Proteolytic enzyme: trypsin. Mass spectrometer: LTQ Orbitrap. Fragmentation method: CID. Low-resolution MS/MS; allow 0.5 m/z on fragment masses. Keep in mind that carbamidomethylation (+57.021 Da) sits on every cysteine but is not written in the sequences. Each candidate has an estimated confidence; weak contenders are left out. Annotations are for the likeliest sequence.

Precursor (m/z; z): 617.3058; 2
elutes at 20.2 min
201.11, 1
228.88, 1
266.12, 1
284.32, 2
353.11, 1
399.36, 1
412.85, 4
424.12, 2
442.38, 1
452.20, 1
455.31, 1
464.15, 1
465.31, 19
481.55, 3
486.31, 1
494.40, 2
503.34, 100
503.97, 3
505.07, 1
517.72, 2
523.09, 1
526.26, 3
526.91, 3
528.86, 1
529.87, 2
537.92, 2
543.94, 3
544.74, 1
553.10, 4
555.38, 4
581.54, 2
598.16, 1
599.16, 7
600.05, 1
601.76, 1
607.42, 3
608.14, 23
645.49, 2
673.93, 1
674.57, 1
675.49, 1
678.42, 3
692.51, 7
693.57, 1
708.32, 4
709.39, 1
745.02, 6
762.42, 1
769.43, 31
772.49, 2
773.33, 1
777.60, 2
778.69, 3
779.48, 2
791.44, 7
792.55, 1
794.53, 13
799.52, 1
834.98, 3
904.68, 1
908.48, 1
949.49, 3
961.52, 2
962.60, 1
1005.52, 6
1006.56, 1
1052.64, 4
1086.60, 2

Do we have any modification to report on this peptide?
No reportable modification.

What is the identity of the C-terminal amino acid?
Y (tyrosine).

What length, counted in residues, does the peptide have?
Length: 11 residues.

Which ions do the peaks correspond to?
y4 465.31
y6 +SR 708.32
y9 +PEA 1005.52
y9++ 503.34
b5 526.26
b7 +SR 769.43
b10 +PSV 1052.64
precursor-H2O++ 608.14
y6 iso1 709.39
y9 iso1 1006.56

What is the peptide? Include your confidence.
  DIPEASRPSVY (confidence 0.90)